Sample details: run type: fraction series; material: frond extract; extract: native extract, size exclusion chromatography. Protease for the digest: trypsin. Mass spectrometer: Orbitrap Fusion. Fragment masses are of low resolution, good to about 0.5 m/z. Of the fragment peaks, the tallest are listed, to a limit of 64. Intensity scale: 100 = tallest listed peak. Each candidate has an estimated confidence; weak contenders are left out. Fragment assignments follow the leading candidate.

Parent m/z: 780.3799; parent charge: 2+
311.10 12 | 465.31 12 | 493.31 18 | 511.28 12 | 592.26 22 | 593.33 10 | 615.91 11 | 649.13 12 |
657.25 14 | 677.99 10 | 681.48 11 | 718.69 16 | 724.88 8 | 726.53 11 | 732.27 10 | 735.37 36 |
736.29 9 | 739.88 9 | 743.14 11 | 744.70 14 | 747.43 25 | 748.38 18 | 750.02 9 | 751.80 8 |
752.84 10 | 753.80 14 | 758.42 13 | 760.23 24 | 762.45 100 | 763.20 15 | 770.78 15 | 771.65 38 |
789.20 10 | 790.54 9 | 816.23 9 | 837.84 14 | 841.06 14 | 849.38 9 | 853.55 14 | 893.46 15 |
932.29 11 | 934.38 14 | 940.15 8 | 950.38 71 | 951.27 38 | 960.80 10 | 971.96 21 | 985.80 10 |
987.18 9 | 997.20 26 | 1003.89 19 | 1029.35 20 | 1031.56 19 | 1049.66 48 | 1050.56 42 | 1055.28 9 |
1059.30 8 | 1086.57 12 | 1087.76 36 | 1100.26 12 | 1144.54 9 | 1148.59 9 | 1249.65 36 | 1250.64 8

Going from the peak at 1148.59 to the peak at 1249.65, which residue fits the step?
The match is threonine (T): gap 101.06, residue mass 101.05.

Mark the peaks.
735.37 y7
893.46 y9 +GT
950.38 y10 +G
1049.66 y11 +V
1148.59 y12 +V
1249.65 y13 +T
311.10 b2 +YM(+15.99)
511.28 b4 +TV
1144.54 b11
1031.56 y11-18
493.31 b4-18
592.26 b5-18
771.65 parent-18^2+
593.33 b5-18 M+1
736.29 y7 M+1
951.27 y10 M+1
1250.64 y13 M+1

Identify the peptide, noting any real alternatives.
YM(+15.99)TVVGGTGDFLGAR
ID confidence: almost certain

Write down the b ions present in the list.
b2, b4 and b11.

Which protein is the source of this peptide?
Dirigent protein (KP509_02G109500, A0A8T2VHM7), residues 145 to 159.

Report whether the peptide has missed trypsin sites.
No.